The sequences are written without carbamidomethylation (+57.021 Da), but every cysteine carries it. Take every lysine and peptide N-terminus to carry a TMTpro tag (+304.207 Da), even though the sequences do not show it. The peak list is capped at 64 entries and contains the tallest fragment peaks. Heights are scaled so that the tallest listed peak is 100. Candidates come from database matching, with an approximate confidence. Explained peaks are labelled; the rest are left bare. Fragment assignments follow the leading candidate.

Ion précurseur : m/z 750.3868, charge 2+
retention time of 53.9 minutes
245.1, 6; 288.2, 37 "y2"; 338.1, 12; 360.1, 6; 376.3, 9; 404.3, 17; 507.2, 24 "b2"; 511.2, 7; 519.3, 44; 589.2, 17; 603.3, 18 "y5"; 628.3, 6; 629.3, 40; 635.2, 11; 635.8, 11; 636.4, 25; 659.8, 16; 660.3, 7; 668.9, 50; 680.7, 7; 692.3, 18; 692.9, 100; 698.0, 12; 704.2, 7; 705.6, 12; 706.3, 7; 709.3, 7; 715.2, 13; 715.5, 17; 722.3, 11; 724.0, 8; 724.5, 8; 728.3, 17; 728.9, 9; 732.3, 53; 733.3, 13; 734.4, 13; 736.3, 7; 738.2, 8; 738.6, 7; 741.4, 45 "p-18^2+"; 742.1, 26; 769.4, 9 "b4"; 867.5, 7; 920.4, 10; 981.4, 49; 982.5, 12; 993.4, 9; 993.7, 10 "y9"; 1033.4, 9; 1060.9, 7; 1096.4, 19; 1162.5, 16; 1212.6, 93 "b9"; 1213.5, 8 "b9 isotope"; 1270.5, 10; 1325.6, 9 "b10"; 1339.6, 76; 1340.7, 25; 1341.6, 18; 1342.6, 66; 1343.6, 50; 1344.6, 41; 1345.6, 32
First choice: SDVYGAEADLR
Confidence in the match: 99%
Mods: only the fixed ones
Mass error: +0.1 ppm
Share of listed intensity explained: 18%
Bonds covered: 5 of 10
Protein: CHAT domain-containing protein (KY5_6297c, A0A291QIP4)
Residues: 1741-1751

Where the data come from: Sample from Streptomyces formicae. Experimental condition: material: whole-cell biomass; medium: SFM agar; time: 5 days growth. The digesting enzyme was trypsin. Mass spectrometer: Orbitrap Eclipse. Fragmentation method: CID. MS2 resolution: low (0.5 m/z tolerance).